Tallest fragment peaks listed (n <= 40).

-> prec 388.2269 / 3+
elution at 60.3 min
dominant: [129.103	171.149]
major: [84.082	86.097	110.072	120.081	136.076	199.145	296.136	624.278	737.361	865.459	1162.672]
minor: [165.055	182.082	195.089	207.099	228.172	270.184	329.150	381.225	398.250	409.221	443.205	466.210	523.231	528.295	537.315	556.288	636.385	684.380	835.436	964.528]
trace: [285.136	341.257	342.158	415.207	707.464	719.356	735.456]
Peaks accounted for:
182.082	y1 +Y
329.150	y2 +F
466.210	y3 +H
523.231	y4 +G
624.278	y5 +T
737.361	y6 +I
865.459	y7 +K
964.528	y8 +V
199.145	b2 +VV
719.356	y6-H2O
171.149	a2
1162.672	p
195.089	internal GH
228.172	internal VK
285.136	internal HF
296.136	internal TGH
341.257	internal VKI
342.158	internal GHF
409.221	internal ITGH
443.205	internal TGHF
84.082	imm K-NH3
86.097	imm L/I
110.072	imm H
120.081	imm F
136.076	imm Y
Ranking:
1. VVVKITGHFY 99%
Formula: C57H87N13O13
Theoretical neutral mass: 1161.6546 Da
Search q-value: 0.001
Source protein: Insulin-like growth factor 2 mRNA-binding protein 3 (IGF2BP3, O00425)
Precursor neutral mass: 1161.659 Da
Residues whose order the peaks leave open: none

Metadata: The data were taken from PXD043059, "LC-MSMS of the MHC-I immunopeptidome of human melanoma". The sample was prepared from Homo sapiens. Sample conditions: extract: MHC class I immunoprecipitated peptides. A protease was not used on the sample before the peptides were measured. The mass spectrometer used for acquisition was orbitrap.